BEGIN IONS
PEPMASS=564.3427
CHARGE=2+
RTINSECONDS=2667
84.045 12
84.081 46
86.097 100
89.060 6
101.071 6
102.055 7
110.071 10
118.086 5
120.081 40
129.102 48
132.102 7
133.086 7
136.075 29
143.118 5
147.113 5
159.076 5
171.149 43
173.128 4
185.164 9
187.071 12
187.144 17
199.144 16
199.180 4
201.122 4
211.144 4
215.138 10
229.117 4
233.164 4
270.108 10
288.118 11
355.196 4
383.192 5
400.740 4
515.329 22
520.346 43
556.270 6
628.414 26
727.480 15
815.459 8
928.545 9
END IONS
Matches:
* GETLVIGVARL (high, 99%)
Modified residues: none
Mass error: -0.1 ppm
Matched intensity: 37%
Cleavages seen: 6 of 10
From protein: Fibrocystin (PKHD1, P08F94)
Protein positions: 1123-1133
Species: Homo sapiens
Precursor neutral mass: 1126.671 Da
Identified fragments: 132.102 = y(1) | 515.329 = y(5) | 628.414 = y(6) | 727.480 = y(7) | 187.071 = b(2) | 288.118 = b(3) | 270.108 = b(3)-H2O | 383.192 = b(4)-H2O | 159.076 = a(2) | 84.045 = E-H2O immonium | 86.097 = L/I immonium | 102.055 = E immonium

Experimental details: The material is from Homo sapiens. Conditions of this sample: material: kidney tumour tissue; clinical group: renal cell carcinoma; extract: HLA class I immunopeptides (W6/32 immunoprecipitation); fraction: 6. There was no protease digestion in this experiment. The data come from Q Exactive HF.